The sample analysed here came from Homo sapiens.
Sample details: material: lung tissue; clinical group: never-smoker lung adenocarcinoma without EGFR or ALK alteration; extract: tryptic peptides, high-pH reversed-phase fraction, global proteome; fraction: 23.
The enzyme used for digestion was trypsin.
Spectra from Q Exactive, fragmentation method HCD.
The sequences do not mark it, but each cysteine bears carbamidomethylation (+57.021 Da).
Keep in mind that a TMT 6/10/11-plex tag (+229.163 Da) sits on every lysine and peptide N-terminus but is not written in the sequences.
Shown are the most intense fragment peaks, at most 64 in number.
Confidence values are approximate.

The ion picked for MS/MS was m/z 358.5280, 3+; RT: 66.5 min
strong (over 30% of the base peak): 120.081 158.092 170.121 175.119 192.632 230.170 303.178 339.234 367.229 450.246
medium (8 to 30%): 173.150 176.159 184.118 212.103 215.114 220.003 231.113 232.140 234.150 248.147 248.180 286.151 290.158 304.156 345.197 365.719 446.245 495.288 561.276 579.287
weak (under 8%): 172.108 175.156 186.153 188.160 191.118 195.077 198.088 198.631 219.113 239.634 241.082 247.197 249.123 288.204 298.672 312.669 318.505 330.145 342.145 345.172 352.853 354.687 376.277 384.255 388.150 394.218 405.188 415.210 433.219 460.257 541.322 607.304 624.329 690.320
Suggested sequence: HQEFAGR
Match confidence: 99%
Not ruled out: none
Mods: only the fixed ones
Elemental formula: C44[13C]4H73N14[15N]O13
Calculated monoisotopic mass: 1072.5617 Da
Error: +0.5 ppm
Intensity explained: 63%
Bond coverage: 6 of 6
Organism: Homo sapiens
Observed mass: 1072.562 Da
Order taken from the database: none
Fragment matches:
m/z 175.12: y1
m/z 232.14: y2
m/z 303.18: y3
m/z 450.25: y4
m/z 579.29: y5
m/z 367.23: b1
m/z 184.12: b1++
m/z 495.29: b2
m/z 248.15: b2++
m/z 624.33: b3
m/z 312.67: b3++
m/z 158.09: y1-NH3
m/z 215.11: y2-NH3
m/z 286.15: y3-NH3
m/z 433.22: y4-NH3
m/z 561.28: y5-H2O
m/z 690.32: y6-NH3
m/z 345.17: y6-H2O++
m/z 239.63: b2-NH3++
m/z 607.30: b3-NH3
m/z 304.16: b3-NH3++
m/z 339.23: a1
m/z 352.85: parent-NH3+++
m/z 191.12: int. FA-CO
m/z 219.11: int. FA
m/z 120.08: Imm-F
m/z 230.17: intact tag